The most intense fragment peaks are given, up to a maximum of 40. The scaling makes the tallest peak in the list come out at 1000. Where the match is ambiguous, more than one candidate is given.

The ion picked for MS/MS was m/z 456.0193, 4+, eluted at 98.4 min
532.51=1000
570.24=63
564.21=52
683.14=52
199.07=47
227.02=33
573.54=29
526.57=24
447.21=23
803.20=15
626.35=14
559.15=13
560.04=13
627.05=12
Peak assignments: y12 2+ at 683.14, y14 3+ at 532.51, b2 at 227.02, b5 at 570.24, a2 at 199.07
Suggested sequence: LITELGIKTPADKFFK
Confidence: 75%
Competing matches: IITELGIKTPADKFFK (confidence 15%)
Measured neutral mass: 1820.048 Da

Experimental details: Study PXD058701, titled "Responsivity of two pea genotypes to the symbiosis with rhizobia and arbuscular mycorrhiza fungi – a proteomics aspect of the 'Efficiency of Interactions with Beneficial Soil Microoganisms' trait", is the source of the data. Species of origin: Lathyrus oleraceus. Sample details: strain: k-8274 (cv. Vendevil, highly responsive); material: root; treatment: Rhizobium leguminosarum bv. viciae RCAM 1026 + arbuscular mycorrhizal fungi; time: 4 weeks growth; medium: non-sterile soil. The enzyme used for digestion was trypsin. The measurements used LTQ Orbitrap as the mass spectrometer and CID for fragmentation. Fragment tolerance: 0.5 m/z.